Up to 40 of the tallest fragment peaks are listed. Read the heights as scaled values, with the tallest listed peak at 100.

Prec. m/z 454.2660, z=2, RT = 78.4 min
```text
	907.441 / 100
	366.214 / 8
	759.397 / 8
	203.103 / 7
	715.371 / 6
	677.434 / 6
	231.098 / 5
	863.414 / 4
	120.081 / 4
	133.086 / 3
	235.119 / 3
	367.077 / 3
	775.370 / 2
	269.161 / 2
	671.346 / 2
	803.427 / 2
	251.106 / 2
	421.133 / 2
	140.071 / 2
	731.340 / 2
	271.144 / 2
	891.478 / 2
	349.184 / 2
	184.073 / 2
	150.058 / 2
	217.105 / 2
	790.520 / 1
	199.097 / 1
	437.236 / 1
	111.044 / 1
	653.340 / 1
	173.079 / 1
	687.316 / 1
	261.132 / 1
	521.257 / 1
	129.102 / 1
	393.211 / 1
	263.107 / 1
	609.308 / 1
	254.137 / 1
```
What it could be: {"TEVIVPHL": 0.90}
Modifications: none
Error: -0.0 ppm
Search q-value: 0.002
From protein: Ubiquitin-like modifier-activating enzyme 6 (UBA6, A0AVT1)
Protein positions: 600-607
Order not fixed by the main ion series: T1-E2, V3-V5, H7-L8
Explained peaks:
269.161  y2 +HL
366.214  y3 +P
677.434  y6 +VIV
231.098  b2 +TE
203.103  a2

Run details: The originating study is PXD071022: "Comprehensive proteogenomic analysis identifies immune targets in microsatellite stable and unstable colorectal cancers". The sample material stems from Homo sapiens. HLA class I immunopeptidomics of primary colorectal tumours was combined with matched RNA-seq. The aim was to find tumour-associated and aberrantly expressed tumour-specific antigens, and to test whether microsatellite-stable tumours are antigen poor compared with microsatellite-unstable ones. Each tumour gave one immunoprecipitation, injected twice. Recorded for this sample: material: primary tumor tissue (colon); clinical group: colorectal adenocarcinoma; extract: HLA class I peptides (W6/32 immunoprecipitation). Was there a digestion step? No, the peptides were measured without protease treatment. The data come from Orbitrap Ascend.